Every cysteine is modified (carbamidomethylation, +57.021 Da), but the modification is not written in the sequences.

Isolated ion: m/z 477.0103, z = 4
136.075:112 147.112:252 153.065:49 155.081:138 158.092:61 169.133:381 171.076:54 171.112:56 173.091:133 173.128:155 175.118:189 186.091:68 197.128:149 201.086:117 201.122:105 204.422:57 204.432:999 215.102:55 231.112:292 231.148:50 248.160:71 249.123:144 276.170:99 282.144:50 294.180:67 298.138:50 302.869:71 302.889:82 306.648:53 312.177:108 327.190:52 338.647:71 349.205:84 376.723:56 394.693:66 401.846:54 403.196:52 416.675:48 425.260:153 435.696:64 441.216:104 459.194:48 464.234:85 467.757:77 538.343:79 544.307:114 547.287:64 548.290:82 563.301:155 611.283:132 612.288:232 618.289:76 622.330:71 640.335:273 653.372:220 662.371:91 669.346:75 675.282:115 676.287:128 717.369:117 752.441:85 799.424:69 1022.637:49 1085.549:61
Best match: PVFKPGPPTNAHVVDTTK (99%)
Mods: none; Elemental formula: C87H137N23O25; Monoisotopic mass: 1904.0156 Da; Share of listed intensity explained: 26%; Backbone bonds with an ion: 11 of 17; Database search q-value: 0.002; Cleavage: one end was not made by the enzyme; Residues whose order the peaks leave open: P1-V2, F3-K4, P5-G6, T9-A11
Peaks accounted for: 147.112 = y1, 248.160 = y2, 349.205 = y3, 464.234 = y4, 563.301 = y5, 662.371 = y6, 799.424 = y7, 1085.549 = y10, 640.335 = y12++, 717.369 = y14++, 197.128 = b2, 622.330 = b12++, 276.170 = b5-H2O++, 169.133 = a2

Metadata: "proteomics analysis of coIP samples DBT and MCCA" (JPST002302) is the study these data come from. The sample was sourced from Mus musculus. Sample details: genotype: wild type; treatment: anti-MCCA antibody pull-down. The sample was digested using trypsin. Note that the data were acquired on Q Exactive with HCD fragmentation.